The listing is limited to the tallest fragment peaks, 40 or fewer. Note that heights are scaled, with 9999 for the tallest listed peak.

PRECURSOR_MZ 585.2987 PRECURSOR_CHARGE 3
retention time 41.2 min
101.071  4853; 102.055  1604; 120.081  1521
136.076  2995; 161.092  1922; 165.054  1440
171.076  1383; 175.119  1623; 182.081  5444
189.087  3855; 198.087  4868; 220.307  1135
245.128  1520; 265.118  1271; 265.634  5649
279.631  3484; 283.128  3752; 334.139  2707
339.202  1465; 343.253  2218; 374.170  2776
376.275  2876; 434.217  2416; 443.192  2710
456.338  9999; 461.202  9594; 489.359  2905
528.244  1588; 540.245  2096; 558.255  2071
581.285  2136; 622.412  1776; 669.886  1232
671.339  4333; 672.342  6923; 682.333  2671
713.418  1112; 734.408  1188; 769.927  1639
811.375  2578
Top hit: (+229.16)-LLPC(+57.02)TEETFVC(+57.02)R
Chance of being right: 0.99
Calculated monoisotopic mass: 1752.8742 Da; Cleavages seen: 8 of 11; Protein: Methylthioribose-1-phosphate isomerase (mtnA, A0A6P1ZH20); Location: 21-32; Order taken from the database: P3-C4, T5-E6, V10-C11
Annotation: 456.338 = b2 | 682.333 = y5 | 811.375 = y6 | 434.217 = y3 | 343.253 = b1 | 581.285 = y4 | 175.119 = y1 | 102.055 = Imm-E | 120.081 = Imm-F | 713.418 = b4

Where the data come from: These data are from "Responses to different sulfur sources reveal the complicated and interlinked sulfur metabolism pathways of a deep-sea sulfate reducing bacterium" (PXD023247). This one is from Oceanidesulfovibrio marinus. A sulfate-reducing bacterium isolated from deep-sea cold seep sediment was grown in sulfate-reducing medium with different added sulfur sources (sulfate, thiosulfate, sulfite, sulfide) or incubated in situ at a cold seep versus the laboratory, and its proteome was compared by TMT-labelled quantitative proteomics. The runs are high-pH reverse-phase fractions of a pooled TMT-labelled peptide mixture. The digest was prepared with trypsin. MS2 spectra: HCD, acquired on Q Exactive Plus.